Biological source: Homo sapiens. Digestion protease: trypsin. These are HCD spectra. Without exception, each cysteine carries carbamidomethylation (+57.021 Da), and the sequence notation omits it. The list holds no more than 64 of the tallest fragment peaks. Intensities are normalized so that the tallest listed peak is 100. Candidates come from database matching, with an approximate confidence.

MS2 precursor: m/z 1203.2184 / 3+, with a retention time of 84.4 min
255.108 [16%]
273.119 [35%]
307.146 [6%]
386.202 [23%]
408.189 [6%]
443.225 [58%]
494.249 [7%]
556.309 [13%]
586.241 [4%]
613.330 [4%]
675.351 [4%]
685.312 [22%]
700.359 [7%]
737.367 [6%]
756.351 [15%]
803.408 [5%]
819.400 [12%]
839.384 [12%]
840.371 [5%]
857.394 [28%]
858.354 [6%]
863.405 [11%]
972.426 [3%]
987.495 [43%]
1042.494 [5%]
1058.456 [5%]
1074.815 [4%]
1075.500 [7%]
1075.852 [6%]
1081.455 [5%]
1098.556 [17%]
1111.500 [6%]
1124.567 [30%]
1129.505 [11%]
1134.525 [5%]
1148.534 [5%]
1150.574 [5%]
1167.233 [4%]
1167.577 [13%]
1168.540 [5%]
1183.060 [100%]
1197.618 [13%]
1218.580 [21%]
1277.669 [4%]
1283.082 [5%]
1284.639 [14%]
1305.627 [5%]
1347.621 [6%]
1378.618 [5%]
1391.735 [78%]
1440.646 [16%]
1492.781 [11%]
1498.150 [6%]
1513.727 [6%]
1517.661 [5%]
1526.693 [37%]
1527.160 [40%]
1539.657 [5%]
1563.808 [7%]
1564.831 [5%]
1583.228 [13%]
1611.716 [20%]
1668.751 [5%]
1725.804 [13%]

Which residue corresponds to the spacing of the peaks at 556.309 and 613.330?
The residue matching the gap of 57.021 is glycine (G), residue mass 57.021.

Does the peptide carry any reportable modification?
Yes. On the peptide: carbamylation on the N-terminus.

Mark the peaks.
255.108 b3-18
273.119 b3
307.146 y2
386.202 b4
408.189 y3
443.225 b5
494.249 y10^2+
556.309 b6
613.330 b7
675.351 y6
700.359 y14^2+
819.400 y8
863.405 y18^2+
987.495 y10
1042.494 y21^2+
1134.525 y23^2+
1183.060 y24^2+
1197.618 y12
1218.580 y25^2+
1283.082 y26^2+
1284.639 y13
1347.621 y27^2+
1440.646 y29^2+
1498.150 y30^2+
1513.727 y16
1517.661 y31-18^2+
1526.693 y31^2+
1583.228 y32^2+
1611.716 y33^2+
1725.804 y18

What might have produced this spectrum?
[Carbamyl]-ASALGLGDGEEEAPPSRSDPDGGDSPLPASGGPLTCK
Reliability: high